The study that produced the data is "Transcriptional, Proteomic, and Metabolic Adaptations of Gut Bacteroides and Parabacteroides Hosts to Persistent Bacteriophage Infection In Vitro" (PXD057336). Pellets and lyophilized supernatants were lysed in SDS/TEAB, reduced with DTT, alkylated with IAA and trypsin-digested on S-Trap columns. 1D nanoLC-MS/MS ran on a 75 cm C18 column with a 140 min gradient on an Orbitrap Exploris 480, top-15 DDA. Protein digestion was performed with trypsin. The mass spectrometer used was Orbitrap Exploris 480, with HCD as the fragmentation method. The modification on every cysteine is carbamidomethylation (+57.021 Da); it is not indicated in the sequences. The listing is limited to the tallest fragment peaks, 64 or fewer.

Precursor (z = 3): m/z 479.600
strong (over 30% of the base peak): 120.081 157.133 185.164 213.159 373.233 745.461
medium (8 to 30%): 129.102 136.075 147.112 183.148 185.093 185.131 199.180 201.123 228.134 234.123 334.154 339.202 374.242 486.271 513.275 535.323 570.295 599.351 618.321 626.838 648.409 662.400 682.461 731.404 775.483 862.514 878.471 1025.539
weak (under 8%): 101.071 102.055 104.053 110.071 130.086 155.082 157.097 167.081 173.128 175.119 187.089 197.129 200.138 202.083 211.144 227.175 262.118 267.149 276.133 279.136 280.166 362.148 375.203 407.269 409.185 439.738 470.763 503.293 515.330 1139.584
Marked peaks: 102.055 -> imm. E, 120.081 -> imm. F, 129.102 -> y1-H2O, 130.086 -> y1-NH3, 147.112 -> y1, 157.133 -> a2, 185.131 -> b2, 375.203 -> int(INF), 409.185 -> int(NFF), 439.738 -> y7++, 486.271 -> y4-NH3, 503.293 -> y4, 513.275 -> y8++, 570.295 -> y9++, 618.321 -> y5, 626.838 -> y10++, 731.404 -> y6, 878.471 -> y7, 1025.539 -> y8, 1139.584 -> y9
Top candidate: ALINFFLDEARK (high)
Theoretical neutral mass: 1435.7823 Da; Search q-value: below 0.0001; Neutral mass: 1435.778 Da; Order taken from the database: A1-L2, E9-R11